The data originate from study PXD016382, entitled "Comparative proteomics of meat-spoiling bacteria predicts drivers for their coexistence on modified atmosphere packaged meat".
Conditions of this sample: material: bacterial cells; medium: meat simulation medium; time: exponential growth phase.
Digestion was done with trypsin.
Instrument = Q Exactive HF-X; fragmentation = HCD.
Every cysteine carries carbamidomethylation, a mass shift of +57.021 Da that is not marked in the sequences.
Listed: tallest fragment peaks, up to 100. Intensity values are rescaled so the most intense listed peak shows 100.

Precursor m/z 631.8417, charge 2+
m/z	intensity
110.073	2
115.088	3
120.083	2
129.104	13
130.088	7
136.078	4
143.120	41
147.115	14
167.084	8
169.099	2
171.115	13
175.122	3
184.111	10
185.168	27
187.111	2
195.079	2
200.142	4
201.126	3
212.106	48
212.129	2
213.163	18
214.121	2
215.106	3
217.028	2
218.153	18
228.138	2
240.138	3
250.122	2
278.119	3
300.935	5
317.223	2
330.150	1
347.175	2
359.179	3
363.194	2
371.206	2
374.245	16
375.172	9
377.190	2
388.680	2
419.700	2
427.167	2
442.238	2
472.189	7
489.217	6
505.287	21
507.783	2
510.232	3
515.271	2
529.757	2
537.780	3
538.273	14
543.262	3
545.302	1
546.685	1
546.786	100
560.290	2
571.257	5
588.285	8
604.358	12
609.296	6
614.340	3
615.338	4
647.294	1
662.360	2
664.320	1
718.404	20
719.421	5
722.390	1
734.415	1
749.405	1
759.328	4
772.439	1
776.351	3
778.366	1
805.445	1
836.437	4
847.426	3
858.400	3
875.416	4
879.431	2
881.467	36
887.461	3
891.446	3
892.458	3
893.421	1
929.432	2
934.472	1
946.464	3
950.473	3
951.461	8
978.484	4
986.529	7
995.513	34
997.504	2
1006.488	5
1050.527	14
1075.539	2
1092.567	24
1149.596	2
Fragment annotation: 129.104 is y1-H2O, 130.088 is y1-NH3, 136.078 is Imm-Y, 143.120 is a2, 147.115 is y1, 171.115 is b2, 184.111 is internal PN-CO, 200.142 is y2-H2O, 201.126 is y2-NH3, 212.106 is internal PN, 214.121 is internal NV, 218.153 is y2, 228.138 is internal GVA, 250.122 is internal NY-CO, 278.119 is internal NY, 317.223 is y3, 359.179 is internal MGVA, 374.245 is y4, 375.172 is internal PNY, 377.190 is internal YNV, 489.217 is internal PNYN, 505.287 is y5, 538.273 is y10-NH3 2+, 546.786 is y10 2+, 588.285 is internal PNYNV, 604.358 is y6, 718.404 is y7, 881.467 is y8, 929.432 is b9-NH3, 946.464 is b9, 978.484 is y9-NH3, 995.513 is y9, 1075.539 is y10-NH3, 1092.567 is y10
Plausible peptides: {"AVPNYNVMGVAK": "99%"}
Modified residues: none
Formula: C56H91N15O16S
Theoretical neutral mass: 1261.6489 Da
Cleavages seen: 10 of 11
From protein: Enoyl-[acyl-carrier-protein] reductase [NADH] (fabI, A0A2R7ZUC7)
Order taken from the database: A1-V2
Probable second peptide in the scan: IVVDNIVM(ox)SEK (2+), giving 213.163 is b2, 363.194 is y3, 510.232 is y4, 609.296 is y5, 722.390 is y6, 951.461 is y8, 1050.527 is y9, 1149.596 is y10